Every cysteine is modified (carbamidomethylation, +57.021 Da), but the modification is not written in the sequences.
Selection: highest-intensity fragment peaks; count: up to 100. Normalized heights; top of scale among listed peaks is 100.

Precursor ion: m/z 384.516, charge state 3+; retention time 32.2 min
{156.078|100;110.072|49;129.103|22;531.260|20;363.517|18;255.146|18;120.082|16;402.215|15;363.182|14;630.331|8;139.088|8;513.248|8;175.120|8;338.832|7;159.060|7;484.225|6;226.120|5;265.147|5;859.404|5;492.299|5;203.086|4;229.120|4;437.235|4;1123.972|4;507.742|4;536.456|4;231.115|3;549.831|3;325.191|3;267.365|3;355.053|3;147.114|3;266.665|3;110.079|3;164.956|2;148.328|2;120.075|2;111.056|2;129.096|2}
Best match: M(ox)MDKVEFVH (0.55); or MM(ox)DKVEFVH (0.45)
The site of the modification is ambiguous.
Protein: Serine--tRNA ligase, cytoplasmic (SARS1, P49591); Organism: Homo sapiens
Peak identities for the first candidate: y1 (156.078), imm. H (110.072), y4 (531.260), prec-CH4SO(3+)+i (363.517), y2 (255.146), imm. F (120.082), y3 (402.215), prec-CH4SO(3+) (363.182), y5 (630.331), y4-H2O (513.248), internal VE (229.120), y7(2+) (437.235)

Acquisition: Sample origin: Homo sapiens. The fragmentation method was HCD.